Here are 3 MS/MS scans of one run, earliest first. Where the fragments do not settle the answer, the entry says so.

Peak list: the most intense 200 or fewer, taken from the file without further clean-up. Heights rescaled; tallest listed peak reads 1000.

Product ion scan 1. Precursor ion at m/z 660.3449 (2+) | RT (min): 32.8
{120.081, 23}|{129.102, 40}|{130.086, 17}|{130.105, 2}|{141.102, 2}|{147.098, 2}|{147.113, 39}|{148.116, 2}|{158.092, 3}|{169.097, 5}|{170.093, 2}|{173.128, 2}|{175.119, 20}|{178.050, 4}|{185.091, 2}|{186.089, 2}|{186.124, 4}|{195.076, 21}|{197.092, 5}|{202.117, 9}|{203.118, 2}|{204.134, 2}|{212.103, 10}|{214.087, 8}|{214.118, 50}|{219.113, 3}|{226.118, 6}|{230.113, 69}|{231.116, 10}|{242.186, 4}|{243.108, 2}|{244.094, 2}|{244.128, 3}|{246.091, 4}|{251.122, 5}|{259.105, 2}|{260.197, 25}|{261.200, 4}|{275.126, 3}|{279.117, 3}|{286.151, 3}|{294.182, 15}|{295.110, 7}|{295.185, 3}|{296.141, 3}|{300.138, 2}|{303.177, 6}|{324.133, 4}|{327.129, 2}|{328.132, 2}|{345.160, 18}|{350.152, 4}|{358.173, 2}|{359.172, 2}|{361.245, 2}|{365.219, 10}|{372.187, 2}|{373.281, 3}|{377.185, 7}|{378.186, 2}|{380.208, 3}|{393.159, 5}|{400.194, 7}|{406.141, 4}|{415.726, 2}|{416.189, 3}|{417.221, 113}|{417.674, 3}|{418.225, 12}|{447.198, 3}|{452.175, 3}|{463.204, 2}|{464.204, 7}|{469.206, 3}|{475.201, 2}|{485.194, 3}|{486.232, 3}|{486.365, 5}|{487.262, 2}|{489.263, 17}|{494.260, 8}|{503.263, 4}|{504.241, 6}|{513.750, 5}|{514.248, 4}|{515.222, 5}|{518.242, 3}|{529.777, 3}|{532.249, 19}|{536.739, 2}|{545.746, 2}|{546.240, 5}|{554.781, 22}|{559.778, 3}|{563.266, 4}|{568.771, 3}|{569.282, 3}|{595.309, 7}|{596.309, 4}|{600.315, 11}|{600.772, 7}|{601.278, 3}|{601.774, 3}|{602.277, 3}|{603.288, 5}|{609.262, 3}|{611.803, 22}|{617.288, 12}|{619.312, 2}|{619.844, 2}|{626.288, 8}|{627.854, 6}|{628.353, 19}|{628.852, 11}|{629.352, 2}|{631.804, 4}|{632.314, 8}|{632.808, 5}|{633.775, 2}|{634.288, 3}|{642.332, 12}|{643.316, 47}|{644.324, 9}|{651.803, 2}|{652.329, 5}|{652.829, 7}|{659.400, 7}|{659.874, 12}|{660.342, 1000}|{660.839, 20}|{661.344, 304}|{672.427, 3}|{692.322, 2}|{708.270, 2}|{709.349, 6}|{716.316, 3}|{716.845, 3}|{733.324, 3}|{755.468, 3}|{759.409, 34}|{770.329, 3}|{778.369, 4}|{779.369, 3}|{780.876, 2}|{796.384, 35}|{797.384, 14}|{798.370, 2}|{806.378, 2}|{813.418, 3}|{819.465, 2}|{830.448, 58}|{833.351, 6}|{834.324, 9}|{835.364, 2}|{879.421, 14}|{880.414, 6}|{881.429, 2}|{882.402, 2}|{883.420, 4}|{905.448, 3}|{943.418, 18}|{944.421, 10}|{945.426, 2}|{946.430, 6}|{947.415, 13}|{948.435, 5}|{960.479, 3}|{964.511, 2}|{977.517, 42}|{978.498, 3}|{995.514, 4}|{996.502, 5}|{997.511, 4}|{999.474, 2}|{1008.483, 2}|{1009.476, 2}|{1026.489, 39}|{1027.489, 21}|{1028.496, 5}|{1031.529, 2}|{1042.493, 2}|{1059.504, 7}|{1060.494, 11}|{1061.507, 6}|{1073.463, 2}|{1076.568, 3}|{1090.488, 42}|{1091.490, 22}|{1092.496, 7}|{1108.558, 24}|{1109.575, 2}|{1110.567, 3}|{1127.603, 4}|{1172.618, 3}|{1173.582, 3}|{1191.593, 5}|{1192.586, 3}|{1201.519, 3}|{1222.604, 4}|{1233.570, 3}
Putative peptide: KDQQ[Deamidated]M[Oxidation]ADLILK
ID confidence: 35%
Competing matches: KDQ[Deamidated]QM[Oxidation]ADLILK, probability 25%
Annotation (best match): 129.102 [y1-H2O], 130.086 [y1-NH3], 130.105 [y1-H2O iso1], 147.113 [y1], 148.116 [y1 iso1], 226.118 [b2-H2O], 242.186 [y2-H2O], 244.128 [b2], 260.197 [y2], 261.200 [y2 iso1], 372.187 [b3], 373.281 [y3], 486.365 [y4], 529.777 [y9-H2O 2+], 660.342 [precursor 2+], 660.839 [precursor 2+ iso1], 672.427 [y6], 755.468 [y7-CH4SO], 770.329 [b7-CH4SO], 819.465 [y7], 834.324 [b7], 883.420 [b8-CH4SO], 947.415 [b8], 996.502 [b9-CH4SO], 997.511 [b9-CH4SO iso1], 1042.493 [b9-H2O], 1060.494 [b9], 1061.507 [b9 iso1], 1076.568 [y9], 1173.582 [b10], 1191.593 [y10], 1192.586 [y10 iso1]

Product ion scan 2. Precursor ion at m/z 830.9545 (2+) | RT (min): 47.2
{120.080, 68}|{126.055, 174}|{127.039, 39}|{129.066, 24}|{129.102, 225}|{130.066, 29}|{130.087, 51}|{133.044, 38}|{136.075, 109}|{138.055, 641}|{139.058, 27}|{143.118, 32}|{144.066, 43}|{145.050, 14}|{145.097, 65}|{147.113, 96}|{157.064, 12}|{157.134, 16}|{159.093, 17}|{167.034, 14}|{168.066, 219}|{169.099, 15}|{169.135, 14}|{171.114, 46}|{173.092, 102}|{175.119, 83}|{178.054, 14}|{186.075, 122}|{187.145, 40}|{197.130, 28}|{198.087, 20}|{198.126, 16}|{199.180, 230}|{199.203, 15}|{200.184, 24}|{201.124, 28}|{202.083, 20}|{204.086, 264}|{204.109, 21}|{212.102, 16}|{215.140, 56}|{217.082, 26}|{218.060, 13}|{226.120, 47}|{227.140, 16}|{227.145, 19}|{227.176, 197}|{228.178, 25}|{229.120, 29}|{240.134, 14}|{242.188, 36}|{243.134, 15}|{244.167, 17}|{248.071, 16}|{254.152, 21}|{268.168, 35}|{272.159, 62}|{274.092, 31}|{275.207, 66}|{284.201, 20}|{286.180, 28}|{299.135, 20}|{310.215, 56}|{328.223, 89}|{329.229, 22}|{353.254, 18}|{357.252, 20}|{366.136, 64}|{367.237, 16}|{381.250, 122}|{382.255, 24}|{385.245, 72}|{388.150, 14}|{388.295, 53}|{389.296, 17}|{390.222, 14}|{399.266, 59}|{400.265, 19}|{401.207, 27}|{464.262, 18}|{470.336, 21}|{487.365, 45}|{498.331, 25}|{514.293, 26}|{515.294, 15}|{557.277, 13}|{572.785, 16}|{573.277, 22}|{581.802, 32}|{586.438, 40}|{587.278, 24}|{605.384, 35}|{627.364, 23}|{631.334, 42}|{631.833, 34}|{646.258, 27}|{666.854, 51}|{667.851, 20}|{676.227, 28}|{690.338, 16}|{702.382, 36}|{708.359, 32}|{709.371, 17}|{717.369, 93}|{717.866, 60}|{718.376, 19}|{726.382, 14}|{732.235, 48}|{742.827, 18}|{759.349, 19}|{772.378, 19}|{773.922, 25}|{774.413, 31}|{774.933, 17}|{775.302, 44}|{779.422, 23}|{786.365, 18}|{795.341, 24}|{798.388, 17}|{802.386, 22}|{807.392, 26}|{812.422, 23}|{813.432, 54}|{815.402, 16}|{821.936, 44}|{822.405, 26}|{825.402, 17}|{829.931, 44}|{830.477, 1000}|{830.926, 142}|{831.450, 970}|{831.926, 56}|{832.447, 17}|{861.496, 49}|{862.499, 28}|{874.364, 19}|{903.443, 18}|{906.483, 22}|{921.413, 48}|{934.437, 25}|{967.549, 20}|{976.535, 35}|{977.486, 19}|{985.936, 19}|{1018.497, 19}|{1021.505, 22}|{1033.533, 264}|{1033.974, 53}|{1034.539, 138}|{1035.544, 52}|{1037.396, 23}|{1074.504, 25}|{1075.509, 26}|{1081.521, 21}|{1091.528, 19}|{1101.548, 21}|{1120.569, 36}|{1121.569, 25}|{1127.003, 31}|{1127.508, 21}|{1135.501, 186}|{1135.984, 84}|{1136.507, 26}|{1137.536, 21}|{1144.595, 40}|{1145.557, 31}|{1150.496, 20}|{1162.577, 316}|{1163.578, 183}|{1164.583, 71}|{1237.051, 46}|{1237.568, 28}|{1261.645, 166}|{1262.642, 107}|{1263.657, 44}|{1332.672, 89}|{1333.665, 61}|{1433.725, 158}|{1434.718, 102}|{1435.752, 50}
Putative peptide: ILTAVEGDC[Carbamidomethyl]DVVLKK picked at isotope +1
ID confidence: 99%
Competing matches: none
Annotation: 129.102 [y1-H2O], 130.087 [y1-NH3], 133.044 [Imm-C(cam)], 147.113 [y1], 199.180 [a2], 200.184 [a2 iso1], 227.176 [b2], 228.178 [b2 iso1], 254.152 [internal TAV-H2O], 272.159 [internal TAV], 275.207 [y2], 310.215 [b3-H2O], 328.223 [b3], 329.229 [b3 iso1], 381.250 [b4-H2O], 382.255 [b4-H2O iso1], 385.245 [internal LTAV], 388.295 [y3], 389.296 [y3 iso1], 399.266 [b4], 400.265 [b4 iso1], 470.336 [y4-NH3], 487.365 [y4], 498.331 [b5], 572.785 [y10-H2O 2+], 573.277 [y10-NH3 2+], 581.802 [y10 2+], 586.438 [y5], 627.364 [b6], 631.334 [y11 2+], 631.833 [y11 2+ iso1], 666.854 [y12 2+], 708.359 [y13-H2O 2+], 717.369 [y13 2+], 717.866 [y13 2+ iso1], 773.922 [y14 2+], 821.936 [precursor-NH3 2+], 861.496 [y7], 862.499 [y7 iso1], 1033.533 [y9], 1034.539 [y9 iso1], 1035.544 [y9 iso2], 1145.557 [y10-NH3], 1162.577 [y10], 1163.578 [y10 iso1], 1164.583 [y10 iso2], 1261.645 [y11], 1262.642 [y11 iso1], 1332.672 [y12], 1333.665 [y12 iso1], 1433.725 [y13], 1434.718 [y13 iso1]

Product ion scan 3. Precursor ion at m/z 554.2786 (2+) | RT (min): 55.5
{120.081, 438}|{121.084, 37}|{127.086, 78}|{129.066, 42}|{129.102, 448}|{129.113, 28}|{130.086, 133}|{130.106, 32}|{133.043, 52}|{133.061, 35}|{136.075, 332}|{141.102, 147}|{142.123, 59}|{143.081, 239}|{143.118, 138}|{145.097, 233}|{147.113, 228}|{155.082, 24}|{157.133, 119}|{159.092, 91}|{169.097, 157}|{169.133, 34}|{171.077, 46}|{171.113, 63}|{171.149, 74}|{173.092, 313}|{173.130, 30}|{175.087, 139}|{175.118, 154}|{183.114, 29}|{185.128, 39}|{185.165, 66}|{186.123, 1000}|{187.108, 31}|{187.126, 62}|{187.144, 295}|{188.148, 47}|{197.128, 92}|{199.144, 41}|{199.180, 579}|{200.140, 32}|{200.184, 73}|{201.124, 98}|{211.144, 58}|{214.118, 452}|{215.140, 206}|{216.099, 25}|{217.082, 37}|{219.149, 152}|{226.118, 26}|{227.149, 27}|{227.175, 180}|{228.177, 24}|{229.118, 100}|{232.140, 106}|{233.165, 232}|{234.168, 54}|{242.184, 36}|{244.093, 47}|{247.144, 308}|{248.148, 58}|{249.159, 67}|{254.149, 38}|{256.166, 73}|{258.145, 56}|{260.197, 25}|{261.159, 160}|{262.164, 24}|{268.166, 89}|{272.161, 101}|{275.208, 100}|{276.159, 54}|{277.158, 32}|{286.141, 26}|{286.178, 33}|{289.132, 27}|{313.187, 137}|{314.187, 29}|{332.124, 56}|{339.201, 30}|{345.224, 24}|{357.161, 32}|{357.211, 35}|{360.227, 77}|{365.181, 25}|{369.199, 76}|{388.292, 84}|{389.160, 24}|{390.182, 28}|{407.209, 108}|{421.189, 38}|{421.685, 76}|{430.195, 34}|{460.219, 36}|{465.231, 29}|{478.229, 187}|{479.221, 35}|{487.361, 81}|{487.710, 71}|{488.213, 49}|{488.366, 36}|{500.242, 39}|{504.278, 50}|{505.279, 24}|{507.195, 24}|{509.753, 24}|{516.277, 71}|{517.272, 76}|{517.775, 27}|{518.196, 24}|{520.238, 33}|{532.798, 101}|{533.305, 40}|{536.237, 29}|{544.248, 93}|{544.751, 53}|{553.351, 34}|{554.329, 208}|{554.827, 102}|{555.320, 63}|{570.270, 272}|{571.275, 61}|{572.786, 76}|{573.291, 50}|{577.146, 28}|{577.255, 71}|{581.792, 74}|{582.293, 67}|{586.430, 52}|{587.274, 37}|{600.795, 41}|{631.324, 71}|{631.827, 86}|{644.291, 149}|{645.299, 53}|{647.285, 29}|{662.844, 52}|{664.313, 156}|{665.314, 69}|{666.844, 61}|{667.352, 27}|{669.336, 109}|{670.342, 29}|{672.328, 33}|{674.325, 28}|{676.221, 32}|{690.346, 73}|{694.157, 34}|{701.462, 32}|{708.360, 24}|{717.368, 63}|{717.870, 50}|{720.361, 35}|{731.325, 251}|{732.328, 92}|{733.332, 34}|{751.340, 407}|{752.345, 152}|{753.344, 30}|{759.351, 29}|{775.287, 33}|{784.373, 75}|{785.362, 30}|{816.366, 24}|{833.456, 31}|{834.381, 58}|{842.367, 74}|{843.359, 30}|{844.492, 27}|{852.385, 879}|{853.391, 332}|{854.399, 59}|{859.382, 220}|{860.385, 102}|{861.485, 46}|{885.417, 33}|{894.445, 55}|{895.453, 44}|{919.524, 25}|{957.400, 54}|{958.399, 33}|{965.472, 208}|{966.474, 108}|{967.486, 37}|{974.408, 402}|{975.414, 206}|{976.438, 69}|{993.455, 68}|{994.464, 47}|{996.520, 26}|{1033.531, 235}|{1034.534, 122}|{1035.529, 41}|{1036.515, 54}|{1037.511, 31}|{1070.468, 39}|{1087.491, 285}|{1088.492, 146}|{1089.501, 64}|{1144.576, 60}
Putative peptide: AAITSWW[Oxidation]EK
ID confidence: 75%
Competing matches: none
Annotation: 129.102 [y1-H2O], 130.086 [y1-NH3], 130.106 [y1-H2O iso1], 143.081 [b2], 147.113 [y1], 159.092 [Imm-W], 256.166 [b3], 258.145 [y2-H2O], 276.159 [y2], 339.201 [b4-H2O], 357.211 [b4], 460.219 [y3-H2O], 478.229 [y3], 509.753 [y8-H2O 2+], 647.285 [y4-NH3], 664.313 [y4], 665.314 [y4 iso1], 751.340 [y5], 752.345 [y5 iso1], 753.344 [y5 iso2], 834.381 [y6-H2O], 852.385 [y6], 853.391 [y6 iso1], 854.399 [y6 iso2], 965.472 [y7], 966.474 [y7 iso1], 1036.515 [y8], 1037.511 [y8 iso1]

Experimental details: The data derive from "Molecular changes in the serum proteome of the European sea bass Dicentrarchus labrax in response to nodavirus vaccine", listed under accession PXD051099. This sample is of Dicentrarchus labrax origin. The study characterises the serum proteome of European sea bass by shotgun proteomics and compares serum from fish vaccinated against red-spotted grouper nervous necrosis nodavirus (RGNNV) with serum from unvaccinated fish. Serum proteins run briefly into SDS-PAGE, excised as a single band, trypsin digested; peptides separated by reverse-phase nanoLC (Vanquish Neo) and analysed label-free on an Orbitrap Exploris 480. Recorded for this sample: material: blood serum. Proteolytic enzyme: trypsin. Instrument: Orbitrap Exploris 480.